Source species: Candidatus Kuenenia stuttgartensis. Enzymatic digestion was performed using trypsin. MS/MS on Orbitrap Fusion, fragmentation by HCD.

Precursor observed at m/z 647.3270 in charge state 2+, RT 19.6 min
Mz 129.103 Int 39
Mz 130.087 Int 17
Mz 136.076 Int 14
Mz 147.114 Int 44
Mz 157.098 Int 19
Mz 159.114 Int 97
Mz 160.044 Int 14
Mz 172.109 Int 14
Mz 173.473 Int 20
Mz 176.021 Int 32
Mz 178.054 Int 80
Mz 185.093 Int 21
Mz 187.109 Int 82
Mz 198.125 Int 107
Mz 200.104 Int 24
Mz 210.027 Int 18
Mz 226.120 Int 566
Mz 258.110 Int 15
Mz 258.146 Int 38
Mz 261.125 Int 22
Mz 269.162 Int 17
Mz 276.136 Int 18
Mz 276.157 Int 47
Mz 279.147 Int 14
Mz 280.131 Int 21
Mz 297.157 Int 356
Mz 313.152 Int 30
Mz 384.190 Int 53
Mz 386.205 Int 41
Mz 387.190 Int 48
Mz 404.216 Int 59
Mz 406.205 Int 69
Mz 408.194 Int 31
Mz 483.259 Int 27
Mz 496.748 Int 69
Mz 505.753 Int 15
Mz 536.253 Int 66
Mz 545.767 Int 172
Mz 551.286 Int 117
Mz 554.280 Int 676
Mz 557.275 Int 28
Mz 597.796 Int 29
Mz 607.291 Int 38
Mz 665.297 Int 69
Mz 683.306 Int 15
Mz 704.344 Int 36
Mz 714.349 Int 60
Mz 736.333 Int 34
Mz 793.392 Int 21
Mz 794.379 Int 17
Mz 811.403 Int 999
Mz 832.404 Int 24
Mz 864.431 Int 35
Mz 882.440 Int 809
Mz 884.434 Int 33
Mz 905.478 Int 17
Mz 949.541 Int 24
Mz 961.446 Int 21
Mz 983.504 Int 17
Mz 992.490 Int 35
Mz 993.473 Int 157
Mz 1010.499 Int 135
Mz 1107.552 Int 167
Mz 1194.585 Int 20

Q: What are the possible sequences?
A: VSPQAPYFQEK, confident

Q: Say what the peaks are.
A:
m/z 147.114: y1 +K
m/z 276.157: y2 +E
m/z 404.216: y3 +Q
m/z 551.286: y4 +F
m/z 714.349: y5 +Y
m/z 811.403: y6 +P
m/z 406.205: y6(2+)
m/z 882.440: y7 +A
m/z 1010.499: y8 +Q
m/z 505.753: y8(2+)
m/z 1107.552: y9 +P
m/z 554.280: y9(2+)
m/z 1194.585: y10 +S
m/z 597.796: y10(2+)
m/z 187.109: b2 +VS
m/z 483.259: b5 +PQA
m/z 129.103: y1-H2O
m/z 130.087: y1-NH3
m/z 258.146: y2-H2O
m/z 386.205: y3-H2O
m/z 387.190: y3-NH3
m/z 793.392: y6-H2O
m/z 794.379: y6-NH3
m/z 864.431: y7-H2O
m/z 992.490: y8-H2O
m/z 993.473: y8-NH3
m/z 496.748: y8-H2O(2+)
m/z 545.767: y9-NH3(2+)
m/z 159.114: a2
m/z 157.098: int SP-CO
m/z 172.109: int QA-CO
m/z 185.093: int SP
m/z 198.125: int PQ-CO
m/z 200.104: int QA
m/z 226.120: int PQ
m/z 258.110: int QE
m/z 261.125: int PY
m/z 276.136: int FQ
m/z 297.157: int PQA
m/z 313.152: int SPQ
m/z 384.190: int SPQA
m/z 408.194: int PYF
m/z 536.253: int PYFQ
m/z 557.275: int PQAPY
m/z 665.297: int PYFQE
m/z 704.344: int PQAPYF
m/z 136.076: imm Y

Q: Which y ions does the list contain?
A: y1, y2, y3, y4, y5, y6, y7, y8, y9 and y10.